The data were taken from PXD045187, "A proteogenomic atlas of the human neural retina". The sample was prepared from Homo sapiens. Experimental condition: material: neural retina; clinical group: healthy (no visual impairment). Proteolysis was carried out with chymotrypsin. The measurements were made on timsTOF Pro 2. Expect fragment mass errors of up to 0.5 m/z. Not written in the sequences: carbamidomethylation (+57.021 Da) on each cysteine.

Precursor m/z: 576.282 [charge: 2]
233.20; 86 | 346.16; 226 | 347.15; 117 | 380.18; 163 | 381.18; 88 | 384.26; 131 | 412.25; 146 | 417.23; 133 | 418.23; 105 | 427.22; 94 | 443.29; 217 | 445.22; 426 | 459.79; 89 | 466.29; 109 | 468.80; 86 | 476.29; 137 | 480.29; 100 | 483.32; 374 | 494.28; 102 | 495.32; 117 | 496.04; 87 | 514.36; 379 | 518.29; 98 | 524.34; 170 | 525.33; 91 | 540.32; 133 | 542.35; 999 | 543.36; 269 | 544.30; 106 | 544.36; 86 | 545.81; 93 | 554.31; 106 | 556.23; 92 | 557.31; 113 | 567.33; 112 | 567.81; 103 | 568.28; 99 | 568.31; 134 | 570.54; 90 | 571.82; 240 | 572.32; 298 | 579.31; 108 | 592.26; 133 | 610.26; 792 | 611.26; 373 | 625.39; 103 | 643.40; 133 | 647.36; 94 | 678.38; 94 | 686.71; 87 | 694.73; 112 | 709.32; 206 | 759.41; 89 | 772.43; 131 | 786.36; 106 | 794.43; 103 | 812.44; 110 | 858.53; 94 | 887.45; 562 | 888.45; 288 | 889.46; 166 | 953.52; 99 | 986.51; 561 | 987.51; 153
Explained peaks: 380.18 y3; 610.26 y5; 709.32 y6; 443.29 b4; 542.35 b5; 643.40 b6; 772.43 b7; 887.45 b8; 986.51 b9; 592.26 y5-18; 524.34 b5-18; 625.39 b6-18; 567.33 parent-18(2+); 543.36 b5 M+1; 611.26 y5 M+1; 888.45 b8 M+1; 987.51 b9 M+1
Top candidate: SKNLVTEDVM(ox)
Reliability: confident
Elemental formula: C47H82N12O19S
Intensity explained: 46%
Bond coverage: 6 of 9
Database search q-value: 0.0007
From protein: Glucose-6-phosphate isomerase (GPI, P06744)
Observed mass: 1150.549 Da